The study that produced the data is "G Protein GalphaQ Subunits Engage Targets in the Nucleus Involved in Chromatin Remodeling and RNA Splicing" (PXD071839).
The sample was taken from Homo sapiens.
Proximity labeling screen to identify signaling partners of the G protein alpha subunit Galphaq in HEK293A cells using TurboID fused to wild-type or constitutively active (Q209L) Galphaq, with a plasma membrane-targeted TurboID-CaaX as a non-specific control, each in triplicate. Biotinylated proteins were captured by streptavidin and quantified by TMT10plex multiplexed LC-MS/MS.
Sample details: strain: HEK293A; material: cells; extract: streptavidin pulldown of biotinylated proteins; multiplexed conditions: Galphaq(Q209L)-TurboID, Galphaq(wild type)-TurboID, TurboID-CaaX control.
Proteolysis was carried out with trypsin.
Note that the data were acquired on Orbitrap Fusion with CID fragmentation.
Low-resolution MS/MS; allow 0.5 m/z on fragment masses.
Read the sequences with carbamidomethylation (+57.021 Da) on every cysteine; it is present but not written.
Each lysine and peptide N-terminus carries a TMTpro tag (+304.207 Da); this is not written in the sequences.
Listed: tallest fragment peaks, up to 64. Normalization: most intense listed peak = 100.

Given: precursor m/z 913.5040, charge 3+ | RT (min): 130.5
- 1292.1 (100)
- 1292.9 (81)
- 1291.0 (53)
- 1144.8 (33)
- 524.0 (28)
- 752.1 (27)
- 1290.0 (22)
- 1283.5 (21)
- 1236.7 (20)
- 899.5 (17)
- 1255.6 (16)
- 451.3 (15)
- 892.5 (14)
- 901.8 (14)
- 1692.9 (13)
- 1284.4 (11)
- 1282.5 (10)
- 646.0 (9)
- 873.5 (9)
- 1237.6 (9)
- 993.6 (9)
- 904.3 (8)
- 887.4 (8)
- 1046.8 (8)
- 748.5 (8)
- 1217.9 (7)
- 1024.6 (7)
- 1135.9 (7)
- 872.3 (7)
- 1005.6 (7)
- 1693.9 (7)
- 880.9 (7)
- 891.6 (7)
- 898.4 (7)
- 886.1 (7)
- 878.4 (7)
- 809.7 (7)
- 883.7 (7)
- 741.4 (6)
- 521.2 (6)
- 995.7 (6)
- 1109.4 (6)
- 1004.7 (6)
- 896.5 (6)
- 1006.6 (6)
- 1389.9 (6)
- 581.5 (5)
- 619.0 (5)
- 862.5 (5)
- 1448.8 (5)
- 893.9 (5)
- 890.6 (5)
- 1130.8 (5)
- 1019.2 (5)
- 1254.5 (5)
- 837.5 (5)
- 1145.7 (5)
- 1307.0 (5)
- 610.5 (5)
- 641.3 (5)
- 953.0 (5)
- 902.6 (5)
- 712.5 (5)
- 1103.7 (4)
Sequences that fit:
* SELNNMQDLVEDYKK 99%
Modifications: only the fixed ones
Molecular formula: C101[13C]21H199N23[15N]6O38S
Monoisotopic mass: 2737.4778 Da
Share of listed intensity explained: 38%
Bonds covered: 12 of 14
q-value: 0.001
Protein: Keratin, type II cytoskeletal 2 epidermal (KRT2, P35908)
Measured neutral mass: 2737.490 Da
Explained peaks:
451.3: y1 +K
883.7: y2 +K
1046.8: y3 +Y
524.0: y3++
581.5: y4++ +D
1291.0: y5 +E
646.0: y5++
1389.9: y6 +V
752.1: y7++ +L
809.7: y8++ +D
873.5: y9++ +Q
521.2: b2 +SE
748.5: b4 +LN
862.5: b5 +N
993.6: b6 +M
1236.7: b8 +QD
619.0: b8++
1448.8: b10 +LV
1692.9: b12 +ED
1144.8: b14++ +YK
1103.7: b7-H2O
1237.6: b8 M+1
1693.9: b12 M+1